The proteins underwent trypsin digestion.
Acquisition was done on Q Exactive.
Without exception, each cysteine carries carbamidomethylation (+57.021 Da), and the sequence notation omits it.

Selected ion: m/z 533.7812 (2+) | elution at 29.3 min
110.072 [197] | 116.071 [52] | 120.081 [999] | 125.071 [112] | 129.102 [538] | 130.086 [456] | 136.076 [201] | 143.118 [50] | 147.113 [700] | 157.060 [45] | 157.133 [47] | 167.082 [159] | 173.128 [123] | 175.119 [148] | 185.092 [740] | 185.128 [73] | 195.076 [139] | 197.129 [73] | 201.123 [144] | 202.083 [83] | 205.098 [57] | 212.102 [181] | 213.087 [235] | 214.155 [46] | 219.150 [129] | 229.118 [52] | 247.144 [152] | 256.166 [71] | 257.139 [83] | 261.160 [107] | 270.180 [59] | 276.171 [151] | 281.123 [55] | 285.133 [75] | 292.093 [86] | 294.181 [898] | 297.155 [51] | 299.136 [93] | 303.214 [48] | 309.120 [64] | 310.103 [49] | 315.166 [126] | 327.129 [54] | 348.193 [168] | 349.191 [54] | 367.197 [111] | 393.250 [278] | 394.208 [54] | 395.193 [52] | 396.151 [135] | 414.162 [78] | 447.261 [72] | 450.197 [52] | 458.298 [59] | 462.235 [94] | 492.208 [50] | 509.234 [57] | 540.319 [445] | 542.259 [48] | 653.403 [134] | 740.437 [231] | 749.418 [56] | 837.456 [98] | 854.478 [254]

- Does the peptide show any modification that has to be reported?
  Modifications to report: none.

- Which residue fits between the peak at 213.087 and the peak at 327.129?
  Taking the difference yields 114.042, in agreement with asparagine (N), residue mass 114.043.

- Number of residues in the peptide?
  9 residues long.

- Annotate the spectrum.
  120.081 (imm. F), 129.102 (y1-H2O), 130.086 (y1-NH3), 147.113 (y1), 173.128 (int(SI-CO)), 185.092 (a2), 195.076 (b2-H2O), 201.123 (int(SI)), 202.083 (int(NS)), 212.102 (int(PN)), 213.087 (b2), 219.150 (int(FV-CO)), 247.144 (int(FV)), 261.160 (int(IF)), 276.171 (y2-H2O), 294.181 (y2), 297.155 (int(NSI-H2O)), 299.136 (a3), 309.120 (b3-H2O), 310.103 (b3-NH3), 315.166 (int(NSI)), 327.129 (b3), 348.193 (int(SIF)), 393.250 (y3), 396.151 (b4-H2O), 414.162 (b4), 447.261 (int(SIFV)), 462.235 (int(NSIF)), 509.234 (b5-H2O), 540.319 (y4), 653.403 (y5), 740.437 (y6), 837.456 (y7-NH3), 854.478 (y7)

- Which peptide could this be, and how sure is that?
  DPNSIFVFK (prob. 99%)

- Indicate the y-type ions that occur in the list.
  y1, y2, y3, y4, y5, y6 and y7.